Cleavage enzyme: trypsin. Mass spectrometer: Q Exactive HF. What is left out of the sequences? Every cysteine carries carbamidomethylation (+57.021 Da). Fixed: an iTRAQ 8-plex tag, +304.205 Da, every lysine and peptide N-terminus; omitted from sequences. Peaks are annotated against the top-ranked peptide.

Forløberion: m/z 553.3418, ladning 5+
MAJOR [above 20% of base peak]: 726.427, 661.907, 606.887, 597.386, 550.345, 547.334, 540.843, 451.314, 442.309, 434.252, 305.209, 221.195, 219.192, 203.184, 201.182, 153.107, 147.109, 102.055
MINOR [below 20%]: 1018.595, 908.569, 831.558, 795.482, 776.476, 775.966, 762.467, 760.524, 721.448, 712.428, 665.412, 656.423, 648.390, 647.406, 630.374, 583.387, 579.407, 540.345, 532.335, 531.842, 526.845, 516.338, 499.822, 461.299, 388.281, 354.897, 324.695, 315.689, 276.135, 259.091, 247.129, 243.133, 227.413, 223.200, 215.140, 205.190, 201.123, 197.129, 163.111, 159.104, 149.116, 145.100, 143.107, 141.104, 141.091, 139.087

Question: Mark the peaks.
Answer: 451.314 y1, 442.309 y2^2, 499.822 y3^2, 550.345 y4^2, 606.887 y5^2, 656.423 y6^2, 434.252 b1, 547.334 b2, 648.390 b3, 540.843 b4^2, 597.386 b5^2, 661.907 b6^2, 726.427 b7^2, 775.966 b8^2, 712.428 y7-17^2, 630.374 b3-18, 531.842 b4-18^2, 532.335 b4-17^2, 243.133 internal LE, 259.091 internal EE, 776.476 internal TKLE, 102.055 imm. E, 305.209 whole tag

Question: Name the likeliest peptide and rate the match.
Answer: EITKLEEVLTDKK (very strong)